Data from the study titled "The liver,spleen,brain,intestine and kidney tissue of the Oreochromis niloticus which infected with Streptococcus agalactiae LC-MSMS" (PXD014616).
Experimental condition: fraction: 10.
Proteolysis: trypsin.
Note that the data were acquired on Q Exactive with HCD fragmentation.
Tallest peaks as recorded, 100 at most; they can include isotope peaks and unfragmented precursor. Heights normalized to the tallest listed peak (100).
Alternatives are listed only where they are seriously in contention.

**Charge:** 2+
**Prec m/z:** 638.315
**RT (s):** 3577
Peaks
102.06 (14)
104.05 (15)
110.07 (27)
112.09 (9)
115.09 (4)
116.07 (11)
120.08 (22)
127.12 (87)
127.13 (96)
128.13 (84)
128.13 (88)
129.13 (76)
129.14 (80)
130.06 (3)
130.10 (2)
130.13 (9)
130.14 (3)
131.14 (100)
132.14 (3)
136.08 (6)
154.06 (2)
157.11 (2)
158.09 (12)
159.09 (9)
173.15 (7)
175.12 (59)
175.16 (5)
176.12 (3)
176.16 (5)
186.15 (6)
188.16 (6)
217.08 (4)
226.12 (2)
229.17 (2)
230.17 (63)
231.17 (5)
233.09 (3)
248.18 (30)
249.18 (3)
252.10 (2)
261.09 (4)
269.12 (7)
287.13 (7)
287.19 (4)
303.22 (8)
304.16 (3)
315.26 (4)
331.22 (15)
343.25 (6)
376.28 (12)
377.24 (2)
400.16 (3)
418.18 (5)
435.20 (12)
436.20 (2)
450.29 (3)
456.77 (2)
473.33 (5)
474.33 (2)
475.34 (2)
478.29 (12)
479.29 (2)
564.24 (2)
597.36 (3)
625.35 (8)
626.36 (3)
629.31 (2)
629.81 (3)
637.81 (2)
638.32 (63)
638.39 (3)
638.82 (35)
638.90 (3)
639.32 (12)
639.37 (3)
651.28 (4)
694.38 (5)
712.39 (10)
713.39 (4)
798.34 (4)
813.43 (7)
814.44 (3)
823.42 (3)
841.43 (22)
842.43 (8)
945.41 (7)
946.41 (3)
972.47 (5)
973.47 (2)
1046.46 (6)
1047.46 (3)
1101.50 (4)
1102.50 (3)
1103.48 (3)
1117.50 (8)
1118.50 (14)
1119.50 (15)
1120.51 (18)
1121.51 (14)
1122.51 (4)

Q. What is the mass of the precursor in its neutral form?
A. Taking the proton mass 1.00728 off the m/z and then multiplying by 2 gives 1274.615 Da.

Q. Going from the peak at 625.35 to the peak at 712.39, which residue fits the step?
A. A difference of 87.04 is observed; it matches serine (S), residue mass 87.03.

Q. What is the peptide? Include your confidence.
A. [TMT6plex]-TFFSEMER (confidence 0.99)

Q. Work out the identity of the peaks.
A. 102.06: imm(E); 104.05: imm(M); 112.09: imm(R-NH3); 120.08: imm(F); 127.12: reporter ion; 127.13: reporter ion; 128.13: reporter ion; 128.13: reporter ion; 129.13: reporter ion; 129.14: reporter ion; 130.13: reporter ion; 130.14: reporter ion; 131.14: reporter ion; 132.14: reporter ion isotope; 157.11: y1-H2O; 158.09: y1-NH3; 175.12: y1; 176.12: y1 isotope; 230.17: cleaved tag; 231.17: cleaved tag isotope; 287.13: y2-NH3; 303.22: a1; 304.16: y2; 331.22: b1; 418.18: y3-NH3; 435.20: y3; 436.20: y3 isotope; 450.29: a2; 478.29: b2; 479.29: b2 isotope; 564.24: y4; 597.36: a3; 625.35: b3; 626.36: b3 isotope; 629.31: precursor-H2O^2; 629.81: precursor-H2O^2 isotope; 638.32: precursor^2; 638.82: precursor^2 isotope; 639.32: precursor^2 2nd isotope; 651.28: y5; 694.38: b4-H2O; 712.39: b4; 713.39: b4 isotope; 798.34: y6; 813.43: a5; 814.44: a5 isotope; 823.42: b5-H2O; 841.43: b5; 842.43: b5 isotope; 945.41: y7; 946.41: y7 isotope; 972.47: b6; 973.47: b6 isotope

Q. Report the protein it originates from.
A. Proliferation-associated 2G4, b (pa2g4b, I3K2G4), residues 264 to 271.